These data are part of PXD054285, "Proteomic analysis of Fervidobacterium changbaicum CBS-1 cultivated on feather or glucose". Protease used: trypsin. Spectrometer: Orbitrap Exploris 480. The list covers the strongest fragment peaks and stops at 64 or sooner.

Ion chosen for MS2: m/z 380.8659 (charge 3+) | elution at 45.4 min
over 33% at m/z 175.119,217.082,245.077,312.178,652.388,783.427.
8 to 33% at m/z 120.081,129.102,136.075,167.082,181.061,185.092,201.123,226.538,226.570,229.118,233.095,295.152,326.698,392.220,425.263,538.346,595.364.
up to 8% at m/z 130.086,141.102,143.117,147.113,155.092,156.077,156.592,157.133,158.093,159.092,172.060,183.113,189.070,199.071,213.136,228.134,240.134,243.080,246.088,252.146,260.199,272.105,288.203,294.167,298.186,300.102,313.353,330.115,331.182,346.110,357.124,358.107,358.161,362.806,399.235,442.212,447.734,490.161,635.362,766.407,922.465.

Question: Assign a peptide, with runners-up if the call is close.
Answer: IDEMGGLIHR
Probability: 99%
Lower-ranked matches: none

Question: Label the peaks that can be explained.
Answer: y1 at 175.119 | y2 at 312.178 | y2 2+ at 156.592 | y3 at 425.263 | y3 2+ at 213.136 | y4 at 538.346 | y5 at 595.364 | y5 2+ at 298.186 | y6 at 652.388 | y6 2+ at 326.698 | y7 at 783.427 | y7 2+ at 392.220 | b2 at 229.118 | b3 at 358.161 | y1-NH3 at 158.093 | y2-H2O at 294.167 | y2-NH3 at 295.152 | y6-NH3 at 635.362 | y7-NH3 at 766.407 | y8-H2O 2+ at 447.734 | a2 at 201.123 | int MG at 189.070 | int DE-CO at 217.082 | int GGL at 228.134 | int DE at 245.077